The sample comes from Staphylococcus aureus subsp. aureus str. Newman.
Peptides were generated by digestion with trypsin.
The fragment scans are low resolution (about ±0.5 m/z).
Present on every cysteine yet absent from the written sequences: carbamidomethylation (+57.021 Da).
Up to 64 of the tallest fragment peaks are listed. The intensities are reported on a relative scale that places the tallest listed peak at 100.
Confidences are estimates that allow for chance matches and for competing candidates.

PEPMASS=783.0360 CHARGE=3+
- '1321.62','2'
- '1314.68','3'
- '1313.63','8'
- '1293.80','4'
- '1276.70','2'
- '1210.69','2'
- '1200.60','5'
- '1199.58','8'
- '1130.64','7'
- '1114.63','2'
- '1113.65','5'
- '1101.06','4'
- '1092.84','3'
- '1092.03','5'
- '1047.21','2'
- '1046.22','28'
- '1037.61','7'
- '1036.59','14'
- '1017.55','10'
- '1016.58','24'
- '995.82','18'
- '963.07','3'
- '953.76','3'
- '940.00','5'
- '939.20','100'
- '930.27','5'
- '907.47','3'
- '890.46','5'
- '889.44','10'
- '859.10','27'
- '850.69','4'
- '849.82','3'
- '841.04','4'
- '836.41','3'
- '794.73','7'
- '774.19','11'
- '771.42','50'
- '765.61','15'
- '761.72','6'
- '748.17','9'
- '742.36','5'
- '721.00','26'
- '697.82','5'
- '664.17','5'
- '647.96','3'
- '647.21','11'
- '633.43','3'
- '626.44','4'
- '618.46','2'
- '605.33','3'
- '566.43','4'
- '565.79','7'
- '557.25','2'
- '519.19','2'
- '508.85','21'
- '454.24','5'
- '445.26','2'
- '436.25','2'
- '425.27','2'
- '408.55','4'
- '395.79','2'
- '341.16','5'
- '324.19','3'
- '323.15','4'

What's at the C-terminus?
Lysine, i.e. K.

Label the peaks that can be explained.
939.20 [y15^2]; 1046.22 [y17^2]; 859.10 [y14^2]; 721.00 [y12^2]; 1016.58 [y9]; 508.85 [y9^2]; 995.82 [y16^2]; 1036.59 [b17^2 or b8-18]; 647.21 [y11^2]; 1017.55 [y9 isotope]; 889.44 [b7-18]; 1199.58 [b9-18]; 1313.63 [b10-18]; 565.79 [y10^2]; 1130.64 [y10]; 742.36 [b6-18]; 341.16 [b3-17]; 1200.60 [b9-18 isotope]; 1293.80 [y11]; 907.47 [b7]; 1314.68 [b10-18 isotope]; 618.46 [y5]

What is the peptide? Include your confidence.
QQTLCEFFYNPEGDTKLEK (secure, 99%)